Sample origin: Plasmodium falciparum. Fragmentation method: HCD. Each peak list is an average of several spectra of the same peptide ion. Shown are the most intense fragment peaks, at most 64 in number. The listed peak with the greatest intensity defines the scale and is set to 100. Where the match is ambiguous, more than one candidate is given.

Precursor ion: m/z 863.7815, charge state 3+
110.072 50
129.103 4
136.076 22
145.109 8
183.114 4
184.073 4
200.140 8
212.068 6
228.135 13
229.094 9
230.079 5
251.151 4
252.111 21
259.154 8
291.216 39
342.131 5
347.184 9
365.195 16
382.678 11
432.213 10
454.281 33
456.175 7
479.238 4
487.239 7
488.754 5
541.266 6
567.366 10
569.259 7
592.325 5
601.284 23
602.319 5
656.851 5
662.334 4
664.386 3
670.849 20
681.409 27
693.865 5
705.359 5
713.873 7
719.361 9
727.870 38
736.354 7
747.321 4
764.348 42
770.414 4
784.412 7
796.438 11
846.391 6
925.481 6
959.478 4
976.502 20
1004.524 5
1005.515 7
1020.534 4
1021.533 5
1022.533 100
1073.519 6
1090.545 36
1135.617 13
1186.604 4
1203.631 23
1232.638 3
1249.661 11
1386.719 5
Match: [iTRAQ4plex]-NNNNYVLNIHNIPEDNLYK[iTRAQ4plex]
Match confidence: 99%
PTMs: an iTRAQ 4-plex tag on the N-terminus and an iTRAQ 4-plex tag on K19
Intensity explained: 88%
Backbone bonds with an ion: 16 of 18
Order not shown by the fragments: V6-L7
Fragment ions:
immonium H 110.072
immonium Y 136.076
tag ion 145.109
int LN-CO 200.140
int LN 228.135
int NN 229.094
int DN 230.079
int IH 251.151
int HN 252.111
b1 259.154
y1 291.216
int PED 342.131
int NIH 365.195
y2 454.281
int PEDN 456.175
int NIHN 479.238
b3 487.239
y3 567.366
int PEDNL 569.259
b4 601.284
b10-NH3^2+ 662.334
y4-NH3 664.386
b10^2+ 670.849
y4 681.409
y10^2+ 693.865
b11-NH3^2+ 719.361
b11^2+ 727.870
a5 736.354
b5-NH3 747.321
b5 764.348
b12^2+ 784.412
y5 796.438
b6-NH3 846.391
y6 925.481
b7-NH3 959.478
b7 976.502
y7-H2O 1004.524
y7-NH3 1005.515
y7 1022.533
b8-NH3 1073.519
b8 1090.545
y8 1135.617
b9-NH3 1186.604
b9 1203.631
y9-NH3 1232.638
y9 1249.661
y10 1386.719